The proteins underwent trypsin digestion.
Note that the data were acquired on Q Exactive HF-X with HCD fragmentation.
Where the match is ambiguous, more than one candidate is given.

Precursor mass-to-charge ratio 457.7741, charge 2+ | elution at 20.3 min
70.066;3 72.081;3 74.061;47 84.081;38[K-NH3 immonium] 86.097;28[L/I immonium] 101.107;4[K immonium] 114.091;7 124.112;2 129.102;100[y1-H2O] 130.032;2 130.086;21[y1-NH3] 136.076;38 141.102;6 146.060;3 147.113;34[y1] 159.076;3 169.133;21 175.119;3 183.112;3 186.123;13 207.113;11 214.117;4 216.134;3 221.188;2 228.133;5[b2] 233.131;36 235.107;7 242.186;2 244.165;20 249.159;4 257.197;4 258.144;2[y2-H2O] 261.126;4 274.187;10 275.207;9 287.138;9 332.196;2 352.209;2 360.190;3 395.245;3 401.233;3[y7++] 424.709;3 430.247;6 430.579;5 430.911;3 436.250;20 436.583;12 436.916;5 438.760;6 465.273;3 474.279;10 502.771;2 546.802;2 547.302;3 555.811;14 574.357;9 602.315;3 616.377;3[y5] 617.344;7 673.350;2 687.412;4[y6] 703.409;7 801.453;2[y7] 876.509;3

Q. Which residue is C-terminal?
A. K, that is, lysine.

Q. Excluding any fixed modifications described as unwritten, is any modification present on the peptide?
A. The answer is no.

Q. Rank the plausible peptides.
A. {"LNAALREK": 0.95}

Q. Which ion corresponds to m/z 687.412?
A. m/z 687.412 is assigned as y6, that is, the last 6 residues (AALREK), charge 1+.

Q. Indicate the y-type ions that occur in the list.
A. y1, y5, y6 and y7.

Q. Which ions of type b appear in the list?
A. b2.